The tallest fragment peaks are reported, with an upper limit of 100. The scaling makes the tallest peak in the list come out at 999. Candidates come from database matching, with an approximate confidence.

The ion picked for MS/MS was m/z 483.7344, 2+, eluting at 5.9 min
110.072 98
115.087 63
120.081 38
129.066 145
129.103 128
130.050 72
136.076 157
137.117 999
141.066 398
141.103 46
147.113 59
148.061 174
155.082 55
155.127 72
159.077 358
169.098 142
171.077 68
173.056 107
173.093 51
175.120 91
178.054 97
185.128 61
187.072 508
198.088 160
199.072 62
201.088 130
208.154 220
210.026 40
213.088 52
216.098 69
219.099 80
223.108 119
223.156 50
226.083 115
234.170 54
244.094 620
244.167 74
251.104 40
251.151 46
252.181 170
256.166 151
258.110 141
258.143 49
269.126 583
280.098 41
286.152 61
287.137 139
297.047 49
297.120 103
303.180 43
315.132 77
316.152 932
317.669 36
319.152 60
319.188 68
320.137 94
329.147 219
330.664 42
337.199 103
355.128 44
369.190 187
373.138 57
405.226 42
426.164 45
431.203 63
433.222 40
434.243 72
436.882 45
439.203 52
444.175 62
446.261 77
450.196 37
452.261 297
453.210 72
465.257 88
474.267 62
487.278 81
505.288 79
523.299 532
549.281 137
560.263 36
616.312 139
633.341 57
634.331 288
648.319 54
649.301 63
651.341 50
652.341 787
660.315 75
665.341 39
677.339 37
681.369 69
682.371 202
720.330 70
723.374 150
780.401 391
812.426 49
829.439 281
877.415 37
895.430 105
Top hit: ADGAEAK(+8)PAE (near certain, 99%)
Formula: C33[13C]6H63N9[15N]2O17 | Precursor mass error: -0.3 ppm | Matched intensity: 53% | Species: Homo sapiens | Order taken from the database: none
Explained peaks: 129.066 -> internal-GA, 130.050 -> y1-H2O, 141.103 -> internal-PA-CO, 148.061 -> y1, 159.077 -> a2, 169.098 -> internal-PA, 173.056 -> internal-DG, 187.072 -> b2, 201.088 -> y2-H2O, 208.154 -> internal-AK(+8), 216.098 -> a3, 219.099 -> y2, 226.083 -> b3-H2O, 234.170 -> internal-K(+8)P, 244.094 -> b3, 258.110 -> internal-GAE, 287.137 -> a4, 297.120 -> b4-H2O, 315.132 -> b4, 316.152 -> y3, 317.669 -> y6-H2O++, 319.188 -> internal-EAK(+8)-H2O, 329.147 -> internal-GAEA, 337.199 -> internal-EAK(+8), 373.138 -> internal-DGAE, 426.164 -> b5-H2O, 444.175 -> b5, 452.261 -> y4, 505.288 -> y5-H2O, 523.299 -> y5, 634.331 -> y6-H2O, 652.341 -> y6, 723.374 -> y7, 780.401 -> y8, 877.415 -> y9-H2O, 895.430 -> y9

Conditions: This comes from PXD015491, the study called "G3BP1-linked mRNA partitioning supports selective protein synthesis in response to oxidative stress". Organism of origin: Homo sapiens. The study asks how the stress granule nucleator G3BP1 partitions mRNAs and proteins under arsenite-induced oxidative stress in prostate cancer PC-3 cells. For proteomics, APEX proximity labelling compared heavy SILAC cells expressing APEX-G3BP1 with light SILAC cells expressing empty APEX vector, with or without arsenite. Biotinylated proteins were pulled down with streptavidin and the light and heavy samples were mixed per run. The sample: strain: PC-3; material: cells; extract: streptavidin pull-down of APEX-biotinylated proteins; silac mix: light empty-vector APEX control and heavy APEX-G3BP1. The protease used was trypsin. Acquisition: HCD on Orbitrap Fusion Lumos.